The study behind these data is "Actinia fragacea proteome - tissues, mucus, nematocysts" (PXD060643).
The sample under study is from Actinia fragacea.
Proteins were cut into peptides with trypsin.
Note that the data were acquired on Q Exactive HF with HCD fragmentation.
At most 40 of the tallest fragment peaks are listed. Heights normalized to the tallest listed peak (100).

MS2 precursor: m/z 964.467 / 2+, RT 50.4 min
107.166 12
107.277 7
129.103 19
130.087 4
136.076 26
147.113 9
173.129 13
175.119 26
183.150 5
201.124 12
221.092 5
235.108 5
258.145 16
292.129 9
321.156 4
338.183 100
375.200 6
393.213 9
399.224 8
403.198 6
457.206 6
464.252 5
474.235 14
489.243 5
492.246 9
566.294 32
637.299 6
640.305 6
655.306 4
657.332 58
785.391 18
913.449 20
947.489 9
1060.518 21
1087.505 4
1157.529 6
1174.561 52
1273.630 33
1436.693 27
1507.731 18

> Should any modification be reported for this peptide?
Modifications to report: none.

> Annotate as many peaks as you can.
y1+ +R (175.119) | y3+ +AE (375.200) | y4+ +N (489.243) | y6+ +PA (657.332) | y7+ +Q (785.391) | y8+ +Q (913.449) | y9+ +F (1060.518) | y10+ +N (1174.561) | y11+ +V (1273.630) | y12+ +Y (1436.693) | y13+ +A (1507.731) | b2+ +SL (201.124) | b3+ +G (258.145) | b5+ +YA (492.246) | b6+ +Y (655.306) | y6-NH3+ (640.305) | y10-NH3+ (1157.529) | b4-H2O+ (403.198) | b5-H2O+ (474.235) | b6-H2O+ (637.299) | a2+ (173.129) | a5+ (464.252) | internal GY (221.092) | internal YA (235.108) | internal GYA (292.129) | imm. Y (136.076)

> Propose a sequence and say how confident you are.
* SLGYAYVNFQQPANAER (very strong, 99%)

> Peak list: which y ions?
y1, y3, y4, y6, y7, y8, y9, y10, y11, y12 and y13.

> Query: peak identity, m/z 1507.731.
You are looking at y13+ at m/z 1507.731, which corresponds to the last 13 residues (AYVNFQQPANAER), charge 1+.

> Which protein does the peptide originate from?
Polyadenylate-binding protein (LOC116287372, A0A6P8H2S9, Actinia tenebrosa), residues 52 to 68.

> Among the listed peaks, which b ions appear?
b2, b3, b5 and b6.